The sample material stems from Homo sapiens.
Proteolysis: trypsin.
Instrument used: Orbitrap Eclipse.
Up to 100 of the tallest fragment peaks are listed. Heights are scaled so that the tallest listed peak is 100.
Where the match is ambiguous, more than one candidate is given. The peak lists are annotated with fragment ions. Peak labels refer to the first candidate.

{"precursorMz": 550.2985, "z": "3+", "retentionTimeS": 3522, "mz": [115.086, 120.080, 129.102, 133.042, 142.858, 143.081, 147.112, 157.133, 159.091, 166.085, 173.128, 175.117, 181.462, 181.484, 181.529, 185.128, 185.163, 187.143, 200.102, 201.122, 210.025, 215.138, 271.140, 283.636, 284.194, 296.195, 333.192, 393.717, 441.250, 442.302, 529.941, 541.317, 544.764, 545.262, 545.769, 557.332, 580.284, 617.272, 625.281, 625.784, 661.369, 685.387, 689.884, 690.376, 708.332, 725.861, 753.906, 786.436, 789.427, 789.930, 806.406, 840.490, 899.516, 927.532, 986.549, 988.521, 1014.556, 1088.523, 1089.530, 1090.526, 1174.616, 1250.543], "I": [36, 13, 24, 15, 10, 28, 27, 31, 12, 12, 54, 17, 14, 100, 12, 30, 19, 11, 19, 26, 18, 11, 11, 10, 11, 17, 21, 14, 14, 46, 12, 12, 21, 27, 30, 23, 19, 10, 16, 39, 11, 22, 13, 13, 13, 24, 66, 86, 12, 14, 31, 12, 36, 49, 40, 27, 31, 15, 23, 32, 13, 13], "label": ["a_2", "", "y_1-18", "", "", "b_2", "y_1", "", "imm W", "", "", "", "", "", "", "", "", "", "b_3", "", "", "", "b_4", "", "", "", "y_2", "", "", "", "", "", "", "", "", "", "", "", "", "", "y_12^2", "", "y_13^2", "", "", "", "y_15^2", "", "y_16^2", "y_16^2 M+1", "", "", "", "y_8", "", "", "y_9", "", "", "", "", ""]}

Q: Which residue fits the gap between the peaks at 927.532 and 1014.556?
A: That is a gap of 87.024, so it matches serine (S) (residue mass 87.032).

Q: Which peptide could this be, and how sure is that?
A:
1) AAGAGVAHSPPSTLVWK (confident)

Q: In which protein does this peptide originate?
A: Lamin-B2 (LMNB2, Q03252), residues 533 to 549.

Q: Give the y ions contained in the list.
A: y1, y2, y8, y9, y12, y13, y15 and y16.

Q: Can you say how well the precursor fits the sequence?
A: Theoretical m/z = 550.2984, thus error = +0.2 ppm.